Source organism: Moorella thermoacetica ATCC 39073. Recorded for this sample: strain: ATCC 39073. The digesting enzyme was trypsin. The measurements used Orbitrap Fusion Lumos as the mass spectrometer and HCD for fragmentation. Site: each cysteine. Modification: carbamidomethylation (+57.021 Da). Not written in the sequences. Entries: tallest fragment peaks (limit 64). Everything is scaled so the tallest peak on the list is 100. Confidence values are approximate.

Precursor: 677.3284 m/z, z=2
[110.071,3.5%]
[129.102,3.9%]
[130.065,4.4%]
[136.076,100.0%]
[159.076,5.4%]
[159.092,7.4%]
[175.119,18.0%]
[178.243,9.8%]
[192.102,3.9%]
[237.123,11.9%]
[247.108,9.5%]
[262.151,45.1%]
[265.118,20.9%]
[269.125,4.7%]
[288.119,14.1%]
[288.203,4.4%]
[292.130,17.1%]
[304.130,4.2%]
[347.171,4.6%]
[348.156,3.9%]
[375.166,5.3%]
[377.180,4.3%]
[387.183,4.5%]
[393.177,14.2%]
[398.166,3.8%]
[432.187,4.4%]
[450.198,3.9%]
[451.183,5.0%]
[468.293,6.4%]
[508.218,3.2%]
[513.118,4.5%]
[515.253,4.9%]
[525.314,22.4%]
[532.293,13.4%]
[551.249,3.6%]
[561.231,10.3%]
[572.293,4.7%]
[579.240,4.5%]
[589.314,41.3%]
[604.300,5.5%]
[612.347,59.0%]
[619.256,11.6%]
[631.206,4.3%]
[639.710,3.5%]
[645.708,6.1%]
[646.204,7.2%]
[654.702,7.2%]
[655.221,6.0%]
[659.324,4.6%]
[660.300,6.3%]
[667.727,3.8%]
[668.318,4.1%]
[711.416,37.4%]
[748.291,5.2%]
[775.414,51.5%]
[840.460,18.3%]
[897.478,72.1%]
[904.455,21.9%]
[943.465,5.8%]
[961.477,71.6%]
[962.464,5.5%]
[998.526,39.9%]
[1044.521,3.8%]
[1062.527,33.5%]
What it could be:
#1 GAYTGEVSGPM(+15.99)LR, 0.99
Chemical formula: C57H92N16O20S
Precursor mass error: +2.1 ppm
Share of listed intensity explained: 80%
Backbone bonds with an ion: 8 of 12
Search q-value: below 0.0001
Neutral mass: 1352.642 Da
Ion assignments: 136.076 = Y immonium, 897.478 = y9-CH4SO, 961.477 = y9, 612.347 = y6-CH4SO, 775.414 = y7, 589.314 = y5, 998.526 = y10-CH4SO, 711.416 = y7-CH4SO, 1062.527 = y10, 525.314 = y5-CH4SO, 904.455 = y8, 265.118 = YT internal, 840.460 = y8-CH4SO, 175.119 = y1, 292.130 = b3, 393.177 = b4, 288.119 = TGE internal, 532.293 = y4, 237.123 = YT-CO internal, 561.231 = b6-H2O, 247.108 = YT-H2O internal, 468.293 = y4-CH4SO, 660.300 = b7-H2O, 943.465 = y9-H2O, 159.076 = TG internal, 375.166 = b4-H2O, 451.183 = YTGE internal, 659.324 = y6-NH3, 579.240 = b6, 432.187 = b5-H2O, 288.203 = y2, 668.318 = parent-H2O²⁺, 450.198 = b5, 1044.521 = y10-H2O, 551.249 = a6